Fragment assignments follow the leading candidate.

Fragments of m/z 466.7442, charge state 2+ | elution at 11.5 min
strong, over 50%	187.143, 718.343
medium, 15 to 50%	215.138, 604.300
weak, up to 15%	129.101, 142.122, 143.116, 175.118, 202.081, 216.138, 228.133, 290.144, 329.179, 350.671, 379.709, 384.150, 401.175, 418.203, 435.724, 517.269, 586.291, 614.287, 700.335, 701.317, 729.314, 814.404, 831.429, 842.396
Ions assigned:
mz,ion
175.118,y1 +R
290.144,y2 +D
418.203,y3 +Q
517.269,y4 +V
604.300,y5 +S
718.343,y6 +N
831.429,y7 +L
215.138,b2 +TL
329.179,b3 +N
401.175,y3-17
586.291,y5-18
700.335,y6-18
701.317,y6-17
350.671,y6-18^2+
814.404,y7-17
187.143,a2
202.081,int NS
228.133,int LN
216.138,b2 iso1
Interpretation: TLNSVQDR (high, 99%)
Mods: none; Precursor mass error: +1.6 ppm; Matched intensity: 95%; Bonds covered: 7 of 7; Protein match: Spliceosome RNA helicase DDX39B homolog (hel-1, Q18212); Organism: Caenorhabditis elegans; Residues the ladder does not order: none

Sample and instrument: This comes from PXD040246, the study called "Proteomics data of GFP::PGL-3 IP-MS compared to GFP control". In terms of species, the sample is from Caenorhabditis elegans. Experimental condition: material: embryos; treatment: heat stress (26 °C); extract: GFP-Trap immunoprecipitation. Digestion: trypsin. Spectra from Orbitrap Exploris 480, fragmentation method HCD.